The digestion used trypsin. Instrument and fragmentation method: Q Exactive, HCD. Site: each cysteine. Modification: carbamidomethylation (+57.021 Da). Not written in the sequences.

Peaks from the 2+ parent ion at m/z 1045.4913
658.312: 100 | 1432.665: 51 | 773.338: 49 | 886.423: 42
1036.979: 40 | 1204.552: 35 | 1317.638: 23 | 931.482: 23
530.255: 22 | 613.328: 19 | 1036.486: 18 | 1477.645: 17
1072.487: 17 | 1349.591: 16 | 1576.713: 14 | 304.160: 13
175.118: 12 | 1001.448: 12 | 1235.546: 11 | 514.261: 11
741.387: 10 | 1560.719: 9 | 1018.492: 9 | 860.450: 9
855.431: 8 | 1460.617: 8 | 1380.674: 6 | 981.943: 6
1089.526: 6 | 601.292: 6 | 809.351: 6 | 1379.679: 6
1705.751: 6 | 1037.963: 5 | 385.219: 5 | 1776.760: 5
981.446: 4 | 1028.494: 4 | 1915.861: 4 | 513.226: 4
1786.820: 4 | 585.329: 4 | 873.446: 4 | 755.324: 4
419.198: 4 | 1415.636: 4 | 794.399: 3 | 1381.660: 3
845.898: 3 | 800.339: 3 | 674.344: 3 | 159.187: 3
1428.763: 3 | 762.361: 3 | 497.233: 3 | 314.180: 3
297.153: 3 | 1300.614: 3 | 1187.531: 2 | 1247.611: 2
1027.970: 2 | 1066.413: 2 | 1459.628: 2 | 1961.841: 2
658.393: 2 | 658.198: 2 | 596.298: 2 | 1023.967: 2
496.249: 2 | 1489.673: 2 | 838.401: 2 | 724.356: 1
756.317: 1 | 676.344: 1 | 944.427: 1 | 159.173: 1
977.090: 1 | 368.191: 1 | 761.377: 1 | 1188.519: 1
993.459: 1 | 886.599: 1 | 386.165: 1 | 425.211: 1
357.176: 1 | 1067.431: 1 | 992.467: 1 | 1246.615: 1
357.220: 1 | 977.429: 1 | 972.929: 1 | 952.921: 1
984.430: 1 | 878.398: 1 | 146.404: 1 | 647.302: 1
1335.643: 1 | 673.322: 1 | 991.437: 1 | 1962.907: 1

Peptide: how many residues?
It contains 19 residues.

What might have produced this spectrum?
1. KGQAEVQNYADIDGAPEER | secure

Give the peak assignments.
{"y1+": 175.118, "b3-NH3+": 297.153, "y2+": 304.160, "b3+": 314.180, "EVQ internal": 357.176, "b4-NH3+": 368.191, "b4+": 385.219, "GQAE internal": 386.165, "b5-H2O+": 496.249, "b5-NH3+": 497.233, "y4-NH3+": 513.226, "b5+": 514.261, "y4+": 530.255, "a6+": 585.329, "b6-NH3+": 596.298, "y5+": 601.292, "b6+": 613.328, "y6+": 658.312, "b7-NH3+": 724.356, "b7+": 741.387, "y7-H2O+": 755.324, "y7-NH3+": 756.317, "y7+": 773.338, "b8-NH3+": 838.401, "b8+": 855.431, "y8+": 886.423, "y17++": 952.921, "y18-NH3++": 972.929, "y18++": 981.446, "y18++ iso1": 981.943, "y9-NH3+": 984.430, "y9+": 1001.448, "b9+": 1018.492, "p-H2O++": 1036.486, "p-NH3++": 1036.979, "y10+": 1072.487, "b10+": 1089.526, "b11-NH3+": 1187.531, "b11+": 1204.552, "y11+": 1235.546, "b12-NH3+": 1300.614, "b12+": 1317.638, "y12+": 1349.591, "b13-NH3+": 1415.636, "b13+": 1432.665, "y13-H2O+": 1459.628, "y13-NH3+": 1460.617, "y13+": 1477.645, "b14+": 1489.673, "b15+": 1560.719, "y14+": 1576.713, "y15+": 1705.751, "b17+": 1786.820, "b18+": 1915.861}

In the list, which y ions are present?
y1, y2, y4, y5, y6, y7, y8, y9, y10, y11, y12, y13, y14, y15, y17 and y18.

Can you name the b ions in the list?
b3, b4, b5, b6, b7, b8, b9, b10, b11, b12, b13, b14, b15, b17 and b18.